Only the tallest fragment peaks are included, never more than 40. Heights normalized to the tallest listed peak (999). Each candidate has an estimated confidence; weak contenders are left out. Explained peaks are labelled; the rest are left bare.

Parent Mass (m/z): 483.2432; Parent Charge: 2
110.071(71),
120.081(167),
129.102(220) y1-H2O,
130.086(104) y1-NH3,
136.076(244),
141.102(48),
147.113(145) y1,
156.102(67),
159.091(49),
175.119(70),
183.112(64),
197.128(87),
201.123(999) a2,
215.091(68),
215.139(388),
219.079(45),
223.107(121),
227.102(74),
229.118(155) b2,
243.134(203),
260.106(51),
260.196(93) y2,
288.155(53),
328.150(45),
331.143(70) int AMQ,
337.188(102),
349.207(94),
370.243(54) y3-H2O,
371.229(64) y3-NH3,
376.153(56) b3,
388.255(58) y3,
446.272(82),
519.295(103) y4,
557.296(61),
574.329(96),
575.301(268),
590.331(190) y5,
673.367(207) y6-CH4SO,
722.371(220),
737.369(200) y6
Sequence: DIM(+15.99)AMQLK
Probability correct: 99%
Mass error: -0.3 ppm | Bonds covered: 6 of 7 | Precursor neutral mass: 964.472 Da

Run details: Recorded for this sample: organism: microbial mat metagenome (Epsilon- and Gammaproteobacteria); material: filamentous microbial biofilm; setting: shallow-water marine gas vent, about 3 m depth; extract: total protein, Laemmli buffer and urea, in-gel trypsin digest; method: label-free nanoLC-MS/MS, C18, Q Exactive HF, data-dependent acquisition. Proteins were proteolysed with trypsin.